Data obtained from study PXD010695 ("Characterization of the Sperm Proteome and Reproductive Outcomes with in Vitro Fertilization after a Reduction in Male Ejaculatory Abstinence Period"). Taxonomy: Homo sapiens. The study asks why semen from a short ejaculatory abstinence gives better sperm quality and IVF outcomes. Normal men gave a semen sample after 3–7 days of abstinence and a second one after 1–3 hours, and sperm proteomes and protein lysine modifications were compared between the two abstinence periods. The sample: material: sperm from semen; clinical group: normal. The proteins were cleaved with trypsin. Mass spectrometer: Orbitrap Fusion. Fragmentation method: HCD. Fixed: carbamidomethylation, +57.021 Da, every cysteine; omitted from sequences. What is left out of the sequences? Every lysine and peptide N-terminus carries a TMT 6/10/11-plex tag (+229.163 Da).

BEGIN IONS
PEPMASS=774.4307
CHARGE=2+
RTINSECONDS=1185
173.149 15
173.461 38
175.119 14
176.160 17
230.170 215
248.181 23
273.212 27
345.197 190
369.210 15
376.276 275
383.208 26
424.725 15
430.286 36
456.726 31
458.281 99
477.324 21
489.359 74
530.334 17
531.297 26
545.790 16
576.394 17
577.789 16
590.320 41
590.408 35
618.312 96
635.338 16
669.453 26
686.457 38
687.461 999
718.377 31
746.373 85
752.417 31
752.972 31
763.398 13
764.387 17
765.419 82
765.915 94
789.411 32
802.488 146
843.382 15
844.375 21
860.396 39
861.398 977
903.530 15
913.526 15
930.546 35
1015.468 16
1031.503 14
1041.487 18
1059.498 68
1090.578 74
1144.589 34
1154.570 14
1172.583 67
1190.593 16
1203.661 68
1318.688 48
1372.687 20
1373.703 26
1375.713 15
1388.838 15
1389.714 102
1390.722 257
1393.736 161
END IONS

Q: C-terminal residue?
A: Lysine (K)

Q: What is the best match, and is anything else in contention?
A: DLCQDPTIK (prob. 99%)

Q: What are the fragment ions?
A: tag ion (230.170) | b1 (345.197) | y1 (376.276) | a2 (430.286) | b2 (458.281) | y2 (489.359) | y7^2 (545.790) | a3 (590.320) | y3 (590.408) | b3 (618.312) | y4-H2O (669.453) | y4 (687.461) | a4 (718.377) | b4 (746.373) | prec-H2O^2 (765.419) | prec-NH3^2 (765.915) | y5 (802.488) | b5-H2O (843.382) | b5-NH3 (844.375) | b5 (861.398) | y6-NH3 (913.526) | y6 (930.546) | a7 (1031.503) | b7-H2O (1041.487) | b7 (1059.498) | y7 (1090.578) | a8 (1144.589) | b8-H2O (1154.570) | b8 (1172.583) | y8 (1203.661)

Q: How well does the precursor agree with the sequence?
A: Since the calculated m/z is 774.4288, the error works out to +2.4 ppm.

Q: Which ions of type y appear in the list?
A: y1, y2, y3, y4, y5, y6, y7 and y8.

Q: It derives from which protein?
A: ADP-ribosyl cyclase/cyclic ADP-ribose hydrolase 1 (CD38, P28907), residues 252 to 260.

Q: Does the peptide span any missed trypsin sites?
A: No site was missed.